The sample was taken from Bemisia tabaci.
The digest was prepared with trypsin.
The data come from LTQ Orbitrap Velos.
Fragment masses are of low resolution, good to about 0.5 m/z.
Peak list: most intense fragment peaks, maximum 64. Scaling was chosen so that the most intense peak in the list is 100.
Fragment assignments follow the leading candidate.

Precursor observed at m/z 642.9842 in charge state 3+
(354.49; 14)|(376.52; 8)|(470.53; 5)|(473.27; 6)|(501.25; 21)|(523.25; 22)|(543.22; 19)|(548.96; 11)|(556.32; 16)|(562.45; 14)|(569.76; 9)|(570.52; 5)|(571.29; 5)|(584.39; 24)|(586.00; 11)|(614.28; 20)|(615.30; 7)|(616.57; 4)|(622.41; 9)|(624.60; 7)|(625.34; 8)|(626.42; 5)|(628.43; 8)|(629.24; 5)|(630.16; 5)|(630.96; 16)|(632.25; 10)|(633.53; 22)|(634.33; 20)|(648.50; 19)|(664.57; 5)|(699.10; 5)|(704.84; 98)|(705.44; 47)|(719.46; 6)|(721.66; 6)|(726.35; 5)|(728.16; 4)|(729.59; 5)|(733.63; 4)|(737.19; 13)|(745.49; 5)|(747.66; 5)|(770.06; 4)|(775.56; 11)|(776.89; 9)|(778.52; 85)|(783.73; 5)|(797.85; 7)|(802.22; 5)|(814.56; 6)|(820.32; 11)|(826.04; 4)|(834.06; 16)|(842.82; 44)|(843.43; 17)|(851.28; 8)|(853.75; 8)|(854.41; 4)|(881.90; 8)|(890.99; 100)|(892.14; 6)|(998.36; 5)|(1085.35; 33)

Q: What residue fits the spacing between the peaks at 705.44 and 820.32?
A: The separation is 114.88, consistent with aspartate (D) at residue mass 115.03.

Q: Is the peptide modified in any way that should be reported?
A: None to report.

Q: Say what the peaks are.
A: [(890.99, "b15^2"), (704.84, "y12^2"), (778.52, "y13^2"), (705.44, "y6"), (842.82, "y14^2"), (584.39, "y10^2"), (501.25, "b4-H2O"), (614.28, "b5-H2O"), (648.50, "y11^2"), (834.06, "y14-H2O^2"), (562.45, "y14^3"), (820.32, "y7"), (548.96, "y9^2"), (632.25, "b5"), (615.30, "b5-H2O M+1"), (726.35, "b12^2")]

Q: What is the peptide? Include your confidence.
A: EIEFIQAYIDNDSNKK
Estimated confidence: 0.99

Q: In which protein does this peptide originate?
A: 28S ribosomal protein S22, mitochondrial (BEMITA_LOCUS3825, A0A9P0A5I6), residues 301 to 316.

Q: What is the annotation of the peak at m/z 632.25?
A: Assignment for m/z 632.25: b5, i.e. the first 5 residues (EIEFI), charge 1+.